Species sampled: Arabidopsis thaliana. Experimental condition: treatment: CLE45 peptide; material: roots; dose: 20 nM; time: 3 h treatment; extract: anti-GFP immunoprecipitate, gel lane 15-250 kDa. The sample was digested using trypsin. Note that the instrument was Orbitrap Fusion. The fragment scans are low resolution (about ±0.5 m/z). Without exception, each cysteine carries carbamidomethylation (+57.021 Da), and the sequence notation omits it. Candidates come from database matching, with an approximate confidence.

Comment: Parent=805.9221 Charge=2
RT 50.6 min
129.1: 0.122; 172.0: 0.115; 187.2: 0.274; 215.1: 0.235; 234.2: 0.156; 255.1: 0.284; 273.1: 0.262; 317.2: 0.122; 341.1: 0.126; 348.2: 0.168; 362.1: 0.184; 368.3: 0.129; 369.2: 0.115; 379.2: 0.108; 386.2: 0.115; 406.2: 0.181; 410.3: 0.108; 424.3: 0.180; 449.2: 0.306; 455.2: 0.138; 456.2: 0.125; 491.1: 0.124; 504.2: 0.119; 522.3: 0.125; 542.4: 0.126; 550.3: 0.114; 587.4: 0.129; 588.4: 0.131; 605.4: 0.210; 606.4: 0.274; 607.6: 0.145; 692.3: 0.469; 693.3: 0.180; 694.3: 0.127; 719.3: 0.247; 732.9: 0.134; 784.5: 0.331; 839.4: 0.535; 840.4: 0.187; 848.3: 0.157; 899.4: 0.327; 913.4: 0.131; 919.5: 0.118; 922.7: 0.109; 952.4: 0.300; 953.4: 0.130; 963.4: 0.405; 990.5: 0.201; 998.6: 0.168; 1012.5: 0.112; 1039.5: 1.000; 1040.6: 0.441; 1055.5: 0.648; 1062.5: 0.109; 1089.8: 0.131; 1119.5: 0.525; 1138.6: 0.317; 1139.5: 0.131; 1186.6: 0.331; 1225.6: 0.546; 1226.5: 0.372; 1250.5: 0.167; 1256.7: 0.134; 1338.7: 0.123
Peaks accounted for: 234.2 = y2; 348.2 = y3; 449.2 = y4; 605.4 = y6; 692.3 = y7; 839.4 = y8; 952.4 = y9; 1039.5 = y10; 1138.6 = y11; 1225.6 = y12; 1338.7 = y13; 172.0 = b2; 273.1 = b3; 386.2 = b4; 919.5 = b9; 129.1 = y1-18; 255.1 = b3-18; 455.2 = b5-18; 693.3 = y7 isotope; 840.4 = y8 isotope; 953.4 = y9 isotope; 1040.6 = y10 isotope; 1139.5 = y11 isotope; 1226.5 = y12 isotope
Peptide call: GNTLSVSLFSGVTNSK - 99%
Modifications: none
Monoisotopic mass: 1609.8312 Da
Share of listed intensity explained: 47%
Cleavages seen: 12 of 15
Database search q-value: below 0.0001
From protein: At4g34412 (At4g34412, Q6NMZ4)